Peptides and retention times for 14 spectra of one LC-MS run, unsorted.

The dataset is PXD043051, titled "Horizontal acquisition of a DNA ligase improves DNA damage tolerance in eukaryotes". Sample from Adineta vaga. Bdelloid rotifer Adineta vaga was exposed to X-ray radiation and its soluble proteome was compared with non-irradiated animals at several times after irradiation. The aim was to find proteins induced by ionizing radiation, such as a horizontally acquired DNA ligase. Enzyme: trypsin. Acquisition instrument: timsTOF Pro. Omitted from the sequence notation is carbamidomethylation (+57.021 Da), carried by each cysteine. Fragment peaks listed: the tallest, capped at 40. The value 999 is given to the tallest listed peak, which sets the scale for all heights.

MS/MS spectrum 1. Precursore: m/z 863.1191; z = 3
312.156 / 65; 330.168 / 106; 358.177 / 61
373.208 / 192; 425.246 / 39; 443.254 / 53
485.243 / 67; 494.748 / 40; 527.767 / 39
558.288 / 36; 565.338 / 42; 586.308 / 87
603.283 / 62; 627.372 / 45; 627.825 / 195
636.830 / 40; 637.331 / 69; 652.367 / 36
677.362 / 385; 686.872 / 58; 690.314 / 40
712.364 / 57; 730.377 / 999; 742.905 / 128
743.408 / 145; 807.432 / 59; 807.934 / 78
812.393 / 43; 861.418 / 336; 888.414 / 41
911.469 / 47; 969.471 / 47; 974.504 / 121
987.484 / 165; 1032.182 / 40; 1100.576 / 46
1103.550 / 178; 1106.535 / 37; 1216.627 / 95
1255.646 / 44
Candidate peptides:
  LSEICSPTVLATVLEIMPPYPEK (prob. 0.99)
Peak identities: 730.377 y6; 861.418 y7; 373.208 y3; 1103.550 y9; 987.484 b9; 974.504 y8; 330.168 b3; 1216.627 y10; 312.156 b3-H2O; 603.283 b5; 358.177 PPY internal; 712.364 y6-H2O; 443.254 b4; 969.471 b9-H2O; 1100.576 b10; 888.414 b8; 690.314 b6; 425.246 b4-H2O
Elution time: 97.2 minutes

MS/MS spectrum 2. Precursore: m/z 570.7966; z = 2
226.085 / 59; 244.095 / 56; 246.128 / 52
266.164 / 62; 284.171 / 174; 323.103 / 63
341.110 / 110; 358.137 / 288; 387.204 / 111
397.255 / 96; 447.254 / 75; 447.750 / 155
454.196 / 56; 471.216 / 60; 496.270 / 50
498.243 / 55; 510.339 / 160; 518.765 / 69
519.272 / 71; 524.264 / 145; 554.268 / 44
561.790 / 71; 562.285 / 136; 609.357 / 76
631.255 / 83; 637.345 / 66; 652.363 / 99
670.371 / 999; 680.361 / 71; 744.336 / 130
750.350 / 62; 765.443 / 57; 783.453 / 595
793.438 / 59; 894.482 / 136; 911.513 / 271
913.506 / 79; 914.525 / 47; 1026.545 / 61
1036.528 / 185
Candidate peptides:
  NDQICLIHK (prob. 0.99)
Peak identities: 670.371 y5; 783.453 y6; 358.137 b3; 911.513 y7; 284.171 y2; 510.339 y4; 447.750 y7-NH3(2+); 524.264 CLIH internal; 894.482 y7-NH3; 562.285 parent-NH3(2+); 744.336 b6; 387.204 ICL internal; 341.110 b3-NH3; 397.255 y3; 631.255 b5; 561.790 parent-H2O(2+); 1026.545 y8; 471.216 b4; 244.095 DQ internal; 454.196 b4-NH3
Elution time: 23.0 minutes

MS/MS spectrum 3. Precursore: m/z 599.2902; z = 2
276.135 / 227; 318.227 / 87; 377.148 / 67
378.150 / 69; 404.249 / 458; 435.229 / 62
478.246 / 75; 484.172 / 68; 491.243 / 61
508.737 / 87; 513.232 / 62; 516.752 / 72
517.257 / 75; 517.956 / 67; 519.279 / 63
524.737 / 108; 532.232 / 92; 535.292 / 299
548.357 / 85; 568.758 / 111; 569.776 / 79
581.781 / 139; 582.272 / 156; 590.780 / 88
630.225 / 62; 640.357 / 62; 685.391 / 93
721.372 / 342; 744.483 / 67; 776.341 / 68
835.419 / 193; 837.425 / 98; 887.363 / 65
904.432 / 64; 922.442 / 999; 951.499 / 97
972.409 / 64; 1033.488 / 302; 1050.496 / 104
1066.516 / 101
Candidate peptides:
  FQSNWMSGLK (prob. 0.99)
Peak identities: 922.442 y8; 404.249 y4; 721.372 y6; 1033.488 y9-NH3; 535.292 y5; 276.135 b2; 835.419 y7; 1050.496 y9; 590.780 parent-NH3(2+); 517.257 y9-H2O(2+) 13C; 516.752 y9-H2O(2+); 904.432 y8-H2O
Elution time: 49.4 minutes

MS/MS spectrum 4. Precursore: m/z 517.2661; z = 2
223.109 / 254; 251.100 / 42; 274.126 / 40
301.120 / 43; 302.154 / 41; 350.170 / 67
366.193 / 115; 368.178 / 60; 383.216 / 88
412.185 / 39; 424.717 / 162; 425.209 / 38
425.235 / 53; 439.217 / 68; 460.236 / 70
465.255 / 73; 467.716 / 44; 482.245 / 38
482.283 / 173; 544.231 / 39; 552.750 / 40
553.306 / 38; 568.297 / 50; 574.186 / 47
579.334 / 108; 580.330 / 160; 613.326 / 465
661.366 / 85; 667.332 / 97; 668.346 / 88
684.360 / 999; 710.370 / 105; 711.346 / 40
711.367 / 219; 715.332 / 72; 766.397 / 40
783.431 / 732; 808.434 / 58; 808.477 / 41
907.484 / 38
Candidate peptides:
  SYVAMVHAR (prob. 0.99)
Peak identities: 684.360 y6; 783.431 y7; 613.326 y5; 223.109 a2; 482.283 y4; 366.193 y3-NH3; 667.332 y6-NH3; 383.216 y3; 465.255 y4-NH3; 350.170 b3; 368.178 MVH internal; 251.100 b2; 302.154 VAM internal; 766.397 y7-NH3
Elution time: 17.4 minutes

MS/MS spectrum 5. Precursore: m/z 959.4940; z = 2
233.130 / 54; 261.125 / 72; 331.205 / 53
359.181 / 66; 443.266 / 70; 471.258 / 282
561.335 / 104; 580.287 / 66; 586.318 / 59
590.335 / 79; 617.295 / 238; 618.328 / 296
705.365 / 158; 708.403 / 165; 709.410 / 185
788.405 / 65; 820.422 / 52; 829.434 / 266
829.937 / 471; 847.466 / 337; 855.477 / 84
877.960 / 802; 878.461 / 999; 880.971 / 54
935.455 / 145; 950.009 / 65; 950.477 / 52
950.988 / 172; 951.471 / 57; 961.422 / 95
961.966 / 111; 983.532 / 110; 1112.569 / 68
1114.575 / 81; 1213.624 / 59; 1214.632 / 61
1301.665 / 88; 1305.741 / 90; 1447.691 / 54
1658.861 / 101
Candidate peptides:
  YPPLFSTEQFFSSVLR (prob. 0.99)
Peak identities: 878.461 y15(2+) 13C; 877.960 y15(2+); 829.937 y14(2+) 13C; 618.328 b5; 471.258 b4; 829.434 y14(2+); 950.988 parent-NH3(2+); 708.403 y6; 705.365 b6; 935.455 b8; 983.532 y8; 561.335 y5; 855.477 y7; 590.335 a5; 261.125 b2; 443.266 a4; 1112.569 y9; 788.405 b7-H2O; 1214.632 y10 13C; 1213.624 y10; 233.130 a2; 820.422 y14-H2O(2+); 950.477 parent-H2O(2+)
Elution time: 95.2 minutes

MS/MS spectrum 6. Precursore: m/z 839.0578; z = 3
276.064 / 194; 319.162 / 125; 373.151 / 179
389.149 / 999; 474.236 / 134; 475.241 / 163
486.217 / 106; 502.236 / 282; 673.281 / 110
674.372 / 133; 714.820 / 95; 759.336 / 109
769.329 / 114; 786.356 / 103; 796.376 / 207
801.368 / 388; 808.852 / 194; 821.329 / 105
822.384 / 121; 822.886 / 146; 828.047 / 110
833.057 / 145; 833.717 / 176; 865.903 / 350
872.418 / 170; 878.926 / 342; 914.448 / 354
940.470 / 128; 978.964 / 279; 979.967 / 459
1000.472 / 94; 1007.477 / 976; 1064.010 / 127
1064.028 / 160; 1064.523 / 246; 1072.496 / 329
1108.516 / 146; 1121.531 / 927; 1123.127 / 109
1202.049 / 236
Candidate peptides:
  LCDIGEAIQEVMESHEIELDGK (prob. 0.99)
Peak identities: 389.149 b3; 1007.477 y18(2+); 1121.531 y20(2+); 801.368 y21(3+); 914.448 y16(2+); 878.926 y15(2+); 502.236 b4; 978.964 y17(2+); 276.064 CD internal; 872.418 b8; 822.886 y14(2+) 13C; 833.057 parent-H2O(3+); 474.236 a4; 674.372 y6; 940.470 y8; 1064.010 y19(2+); 319.162 y3; 822.384 y14(2+); 759.336 b7; 1000.472 b9
Elution time: 90.7 minutes

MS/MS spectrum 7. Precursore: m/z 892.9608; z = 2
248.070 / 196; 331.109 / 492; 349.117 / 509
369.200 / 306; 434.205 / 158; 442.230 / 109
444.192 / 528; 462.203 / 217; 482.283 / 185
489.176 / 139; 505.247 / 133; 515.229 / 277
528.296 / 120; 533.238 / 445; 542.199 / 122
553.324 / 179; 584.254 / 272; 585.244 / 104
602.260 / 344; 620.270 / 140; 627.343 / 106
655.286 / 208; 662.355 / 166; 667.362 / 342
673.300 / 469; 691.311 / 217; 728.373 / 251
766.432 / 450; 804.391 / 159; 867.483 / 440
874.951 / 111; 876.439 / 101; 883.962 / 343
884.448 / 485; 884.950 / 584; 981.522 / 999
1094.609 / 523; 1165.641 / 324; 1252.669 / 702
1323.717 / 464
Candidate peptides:
  CSTIASAINTVNALHGR (prob. 0.99)
Peak identities: 981.522 y9; 1252.669 y12; 884.950 parent-NH3(2+) 13C; 444.192 b4-H2O; 1094.609 y10; 349.117 b3; 331.109 b3-H2O; 884.448 parent-NH3(2+); 673.300 b7-H2O; 1323.717 y13; 766.432 y7; 533.238 b5; 867.483 y8; 602.260 b6-H2O; 883.962 parent-H2O(2+); 667.362 y6; 1165.641 y11; 369.200 y3; 515.229 b5-H2O; 691.311 b7; 462.203 b4; 248.070 b2; 482.283 y4; 553.324 y5; 662.355 y13(2+); 804.391 b8; 434.205 a4; 620.270 b6; 505.247 a5
Elution time: 52.0 minutes

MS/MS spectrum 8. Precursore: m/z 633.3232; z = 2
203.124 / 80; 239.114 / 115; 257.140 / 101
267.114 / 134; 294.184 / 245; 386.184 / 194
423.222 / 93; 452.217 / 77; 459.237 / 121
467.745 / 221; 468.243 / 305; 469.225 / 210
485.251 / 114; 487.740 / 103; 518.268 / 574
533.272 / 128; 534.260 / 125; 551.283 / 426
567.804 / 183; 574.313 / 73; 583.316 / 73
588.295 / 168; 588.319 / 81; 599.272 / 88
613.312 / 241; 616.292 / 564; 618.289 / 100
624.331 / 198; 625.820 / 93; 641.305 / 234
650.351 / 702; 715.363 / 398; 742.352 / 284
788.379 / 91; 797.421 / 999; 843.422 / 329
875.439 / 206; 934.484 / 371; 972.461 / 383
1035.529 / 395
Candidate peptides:
  MVTHFVQEFK (prob. 0.99)
Peak identities: 797.421 y6; 650.351 y5; 518.268 y8(2+); 616.292 b5; 551.283 y4; 715.363 b6; 1035.529 y8; 972.461 b8; 934.484 y7; 843.422 b7; 294.184 y2; 467.745 y7(2+); 469.225 b4; 386.184 THF internal; 567.804 y9(2+); 588.295 a5; 533.272 y4-H2O; 534.260 y4-NH3; 459.237 y7-NH3(2+); 239.114 TH internal; 485.251 VTHF internal; 423.222 y3; 203.124 a2
Elution time: 35.9 minutes

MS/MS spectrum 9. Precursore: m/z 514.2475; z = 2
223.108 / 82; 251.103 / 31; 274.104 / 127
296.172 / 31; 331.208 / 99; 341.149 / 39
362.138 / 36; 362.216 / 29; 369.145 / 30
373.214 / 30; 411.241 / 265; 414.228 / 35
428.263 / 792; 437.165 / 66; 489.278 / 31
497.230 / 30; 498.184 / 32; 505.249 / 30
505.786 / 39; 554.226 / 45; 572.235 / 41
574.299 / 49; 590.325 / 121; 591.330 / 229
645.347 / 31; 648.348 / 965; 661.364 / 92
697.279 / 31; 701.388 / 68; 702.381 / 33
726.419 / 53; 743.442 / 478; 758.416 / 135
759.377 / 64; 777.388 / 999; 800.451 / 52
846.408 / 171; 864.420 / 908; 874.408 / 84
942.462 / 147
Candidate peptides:
  YSEGYPGVR (prob. 0.99)
Peak identities: 777.388 y7; 648.348 y6; 864.420 y8; 428.263 y4; 411.241 y4-NH3; 591.330 y5; 846.408 y8-H2O; 274.104 SEG internal; 331.208 y3; 223.108 a2; 437.165 b4; 759.377 y7-H2O; 574.299 y5-NH3; 362.138 b3-H2O; 697.279 b6; 251.103 b2; 505.249 parent-H2O(2+)
Elution time: 20.7 minutes

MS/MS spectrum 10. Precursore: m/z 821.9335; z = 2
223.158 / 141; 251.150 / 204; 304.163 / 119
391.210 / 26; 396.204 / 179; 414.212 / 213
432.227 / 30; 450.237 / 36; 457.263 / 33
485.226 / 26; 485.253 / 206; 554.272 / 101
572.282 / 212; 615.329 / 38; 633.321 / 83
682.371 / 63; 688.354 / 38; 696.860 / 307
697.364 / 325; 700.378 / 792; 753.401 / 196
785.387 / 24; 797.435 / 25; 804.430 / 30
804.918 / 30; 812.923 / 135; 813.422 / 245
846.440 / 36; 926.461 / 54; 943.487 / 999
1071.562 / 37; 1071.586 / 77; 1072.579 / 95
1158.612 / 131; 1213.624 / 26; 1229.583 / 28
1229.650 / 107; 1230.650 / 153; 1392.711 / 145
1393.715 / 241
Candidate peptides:
  HIYASKPGGVSLEER (prob. 0.99)
Peak identities: 943.487 y9; 700.378 b6; 697.364 y13(2+) 13C; 696.860 y13(2+); 813.422 parent-NH3(2+); 1393.715 y13 13C; 414.212 b3; 572.282 b5; 485.253 b4; 251.150 b2; 753.401 y14(2+); 396.204 b3-H2O; 1230.650 y12 13C; 1392.711 y13; 223.158 a2; 812.923 parent-H2O(2+); 1158.612 y11; 304.163 y2; 1229.650 y12; 554.272 b5-H2O; 633.321 y5; 1071.586 y10; 682.371 b6-H2O; 926.461 y9-NH3; 688.354 y13-NH3(2+); 615.329 y12(2+); 846.440 y8; 450.237 YASK internal; 797.435 b7
Elution time: 22.4 minutes

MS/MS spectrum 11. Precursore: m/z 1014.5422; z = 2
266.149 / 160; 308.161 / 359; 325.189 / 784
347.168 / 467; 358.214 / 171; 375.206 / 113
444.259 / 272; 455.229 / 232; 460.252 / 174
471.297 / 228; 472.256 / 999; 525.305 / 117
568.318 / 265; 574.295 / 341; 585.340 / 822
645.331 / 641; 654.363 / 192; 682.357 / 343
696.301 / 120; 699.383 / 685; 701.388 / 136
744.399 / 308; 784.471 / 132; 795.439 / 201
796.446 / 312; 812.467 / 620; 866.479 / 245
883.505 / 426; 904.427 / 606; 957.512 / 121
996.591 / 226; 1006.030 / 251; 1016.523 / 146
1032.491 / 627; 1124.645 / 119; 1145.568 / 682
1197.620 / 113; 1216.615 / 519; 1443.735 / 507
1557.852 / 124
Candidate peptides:
  NPIFINLALQCVANIGDR (prob. 0.99)
Peak identities: 472.256 b4; 585.340 b5; 325.189 b3; 699.383 b6; 1145.568 y10; 645.331 y6; 1032.491 y9; 812.467 b7; 904.427 y8; 1216.615 y11; 1443.735 y13; 347.168 y3; 883.505 b8; 308.161 b3-NH3; 682.357 b6-NH3; 574.295 y5; 744.399 y7; 444.259 a4; 568.318 b5-NH3; 1006.030 parent-NH3(2+); 866.479 b8-NH3; 455.229 b4-NH3; 471.297 PIFI internal; 996.591 b9; 795.439 b7-NH3; 460.252 y4; 358.214 PIF internal; 784.471 a7; 957.512 y17(2+); 1124.645 b10
Elution time: 94.0 minutes

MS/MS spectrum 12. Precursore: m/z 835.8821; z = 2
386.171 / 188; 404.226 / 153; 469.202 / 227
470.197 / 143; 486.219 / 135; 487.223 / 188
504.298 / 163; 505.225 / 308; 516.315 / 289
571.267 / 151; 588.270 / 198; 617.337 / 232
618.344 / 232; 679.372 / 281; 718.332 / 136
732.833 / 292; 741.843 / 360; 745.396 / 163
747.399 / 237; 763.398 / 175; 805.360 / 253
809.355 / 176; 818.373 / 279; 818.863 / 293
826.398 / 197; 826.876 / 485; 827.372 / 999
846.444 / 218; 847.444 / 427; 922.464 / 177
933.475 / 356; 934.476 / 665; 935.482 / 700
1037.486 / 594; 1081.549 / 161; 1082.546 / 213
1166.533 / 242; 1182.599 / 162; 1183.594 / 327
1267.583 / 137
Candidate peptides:
  STTNTEDDQYELVR (prob. 0.99)
Peak identities: 827.372 parent-NH3(2+); 1037.486 y8; 826.876 parent-H2O(2+); 741.843 y12(2+); 505.225 b5; 732.833 y12-H2O(2+); 516.315 y4; 679.372 y5; 1166.533 y9; 386.171 b4-H2O; 922.464 y7; 1267.583 y10
Elution time: 34.0 minutes

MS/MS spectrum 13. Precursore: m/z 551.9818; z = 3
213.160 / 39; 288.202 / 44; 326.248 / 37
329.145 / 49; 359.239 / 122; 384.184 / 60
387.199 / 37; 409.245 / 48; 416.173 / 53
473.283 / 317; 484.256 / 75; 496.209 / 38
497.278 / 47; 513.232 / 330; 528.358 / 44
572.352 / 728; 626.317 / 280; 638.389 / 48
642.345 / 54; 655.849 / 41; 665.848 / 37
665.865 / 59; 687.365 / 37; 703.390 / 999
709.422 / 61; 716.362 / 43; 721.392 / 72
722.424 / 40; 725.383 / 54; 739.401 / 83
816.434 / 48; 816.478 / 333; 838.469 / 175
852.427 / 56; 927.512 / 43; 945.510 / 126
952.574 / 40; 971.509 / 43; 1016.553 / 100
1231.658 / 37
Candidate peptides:
  IVLPSQAEIMVNALR (prob. 0.99)
Peak identities: 703.390 y6; 572.352 y5; 816.478 y7; 513.232 PSQAE internal; 473.283 y4; 626.317 PSQAEI internal; 838.469 b8; 945.510 y8; 359.239 y3; 1016.553 y9; 721.392 y13(2+); 709.422 b7; 384.184 PSQA internal; 329.145 QAE internal; 638.389 b6; 288.202 y2; 927.512 y8-H2O; 655.849 y12-H2O(2+); 213.160 b2; 326.248 b3; 1231.658 y11
Elution time: 79.8 minutes

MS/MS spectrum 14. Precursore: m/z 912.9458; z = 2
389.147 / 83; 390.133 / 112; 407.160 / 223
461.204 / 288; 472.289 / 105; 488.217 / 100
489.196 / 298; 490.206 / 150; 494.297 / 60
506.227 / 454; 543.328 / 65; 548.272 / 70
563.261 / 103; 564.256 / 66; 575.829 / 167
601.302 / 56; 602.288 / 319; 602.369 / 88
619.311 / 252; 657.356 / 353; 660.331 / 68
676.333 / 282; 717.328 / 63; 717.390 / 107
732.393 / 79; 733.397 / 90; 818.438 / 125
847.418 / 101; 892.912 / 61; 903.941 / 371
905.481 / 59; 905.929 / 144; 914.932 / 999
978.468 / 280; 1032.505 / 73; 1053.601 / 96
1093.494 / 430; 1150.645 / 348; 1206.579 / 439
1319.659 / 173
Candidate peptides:
  QYDVILDCTDNVITR (prob. 0.99)
Peak identities: 506.227 b4; 1206.579 y10; 1093.494 y9; 903.941 parent-H2O(2+); 602.288 b5-NH3; 489.196 b4-NH3; 978.468 y8; 619.311 b5; 407.160 b3; 1319.659 y11; 818.438 y7; 390.133 b3-NH3; 717.390 y6; 847.418 b7; 488.217 b4-H2O; 602.369 y5; 389.147 b3-H2O; 732.393 b6; 660.331 y11(2+); 601.302 b5-H2O
Elution time: 66.1 minutes